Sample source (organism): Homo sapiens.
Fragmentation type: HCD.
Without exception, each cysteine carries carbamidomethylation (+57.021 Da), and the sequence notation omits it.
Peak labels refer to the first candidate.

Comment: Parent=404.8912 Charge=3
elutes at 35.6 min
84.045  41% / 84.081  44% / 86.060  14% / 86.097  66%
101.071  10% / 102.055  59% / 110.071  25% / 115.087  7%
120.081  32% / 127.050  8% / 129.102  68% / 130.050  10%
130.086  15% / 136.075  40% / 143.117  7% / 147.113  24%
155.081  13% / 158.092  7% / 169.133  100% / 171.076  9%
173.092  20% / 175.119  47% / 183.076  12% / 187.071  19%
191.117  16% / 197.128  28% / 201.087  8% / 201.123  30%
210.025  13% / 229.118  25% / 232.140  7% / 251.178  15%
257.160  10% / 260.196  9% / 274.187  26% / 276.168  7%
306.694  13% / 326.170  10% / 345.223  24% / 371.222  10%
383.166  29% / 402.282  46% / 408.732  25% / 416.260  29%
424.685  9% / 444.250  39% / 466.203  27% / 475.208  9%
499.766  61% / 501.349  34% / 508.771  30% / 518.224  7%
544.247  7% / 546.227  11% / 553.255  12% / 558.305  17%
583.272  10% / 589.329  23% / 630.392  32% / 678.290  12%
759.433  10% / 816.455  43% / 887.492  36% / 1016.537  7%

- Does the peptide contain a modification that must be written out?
  No modifications to list.

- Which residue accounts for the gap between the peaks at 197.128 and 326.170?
  For a gap of 129.042, the match is glutamate (E), with residue mass 129.043.

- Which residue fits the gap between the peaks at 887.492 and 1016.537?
  Delta = 129.045; match: glutamate (E) (residue mass 129.043).

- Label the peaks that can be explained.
  175.119 -> y1; 274.187 -> y2; 402.282 -> y3; 501.349 -> y4; 251.178 -> y4++; 630.392 -> y5; 759.433 -> y6; 816.455 -> y7; 408.732 -> y7++; 887.492 -> y8; 444.250 -> y8++; 1016.537 -> y9; 508.771 -> y9++; 558.305 -> y10++; 197.128 -> b2; 326.170 -> b3; 583.272 -> b6; 158.092 -> y1-NH3; 257.160 -> y2-NH3; 306.694 -> y5-H2O++; 499.766 -> y9-H2O++; 169.133 -> a2; 173.092 -> int. EA-CO; 183.076 -> int. EA-H2O; 187.071 -> int. GE; 201.087 -> int. EA; 201.123 -> int. VE-CO; 229.118 -> int. VE; 84.045 -> immonium E-H2O; 84.081 -> immonium K-NH3; 102.055 -> immonium E

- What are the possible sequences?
  PVEAGEEVKVR - 0.99